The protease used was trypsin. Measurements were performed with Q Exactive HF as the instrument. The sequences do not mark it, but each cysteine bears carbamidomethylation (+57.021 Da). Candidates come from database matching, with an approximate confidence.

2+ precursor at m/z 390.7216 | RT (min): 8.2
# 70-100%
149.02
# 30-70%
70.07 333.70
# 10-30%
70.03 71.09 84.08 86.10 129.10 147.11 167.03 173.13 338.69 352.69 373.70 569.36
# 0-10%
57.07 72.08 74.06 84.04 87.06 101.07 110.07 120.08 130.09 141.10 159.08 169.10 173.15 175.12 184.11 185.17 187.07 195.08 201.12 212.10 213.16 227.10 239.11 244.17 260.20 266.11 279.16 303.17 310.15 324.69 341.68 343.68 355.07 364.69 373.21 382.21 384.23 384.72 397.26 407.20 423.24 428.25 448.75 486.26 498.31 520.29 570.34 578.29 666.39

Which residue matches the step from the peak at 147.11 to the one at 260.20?
gap=113.09; residue=leucine or isoleucine (L/I); residue mass=113.08

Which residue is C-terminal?
It is lysine (K).

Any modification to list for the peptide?
No, there is none to report.

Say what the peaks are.
333.70: y6(2+); 70.07: immonium P; 129.10: y1-H2O; 84.08: immonium K-NH3; 147.11: y1; 86.10: immonium L/I; 382.21: parent-NH3(2+); 87.06: a1; 212.10: b2; 498.31: y4; 666.39: y6; 324.69: y6-H2O(2+); 184.11: a2; 74.06: immonium T; 195.08: b2-NH3; 130.09: y1-NH3; 260.20: y2; 110.07: immonium H; 407.20: internal-PATH; 397.26: y3; 520.29: internal-PATHL; 310.15: internal-ATH; 266.11: b3-NH3; 423.24: internal-ATHL

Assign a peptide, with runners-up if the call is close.
* NPATHLK | 0.99

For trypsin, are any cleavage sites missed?
No missed cleavages.

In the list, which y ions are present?
y1, y2, y3, y4 and y6.

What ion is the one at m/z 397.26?
Peak m/z 397.26 -> y3: the last 3 residues (HLK), charge 1+.

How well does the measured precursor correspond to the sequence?
The calculated m/z equals 390.7218; accordingly, the error equals -0.4 ppm.